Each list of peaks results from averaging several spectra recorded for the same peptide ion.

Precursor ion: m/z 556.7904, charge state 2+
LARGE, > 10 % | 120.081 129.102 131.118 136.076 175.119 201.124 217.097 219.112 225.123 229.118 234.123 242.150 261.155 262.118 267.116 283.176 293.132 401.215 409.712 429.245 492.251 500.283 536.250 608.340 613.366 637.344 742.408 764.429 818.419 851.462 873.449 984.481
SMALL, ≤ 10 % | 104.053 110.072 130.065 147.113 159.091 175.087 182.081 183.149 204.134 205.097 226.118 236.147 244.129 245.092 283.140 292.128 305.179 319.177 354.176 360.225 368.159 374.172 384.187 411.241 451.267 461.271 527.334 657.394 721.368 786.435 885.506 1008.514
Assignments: imm F (120.081) | y1-H2O (129.102) | y1 (147.113) | a2 (234.123) | y2-NH3 (244.129) | b2-NH3 (245.092) | y2 (261.155) | b2 (262.118) | y3 (360.225) | y4 (461.271) | y5 (608.340) | y7 (764.429) | y8 (851.462)
Peptide matches:
1. NFSGVFTVNK | 99%
Mods: none
Molecular formula: C51H77N13O15
Backbone bonds with an ion: 7 of 9
Order not shown by the fragments: N1-F2, G4-V5

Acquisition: Source species: Escherichia coli. The fragmentation method was HCD.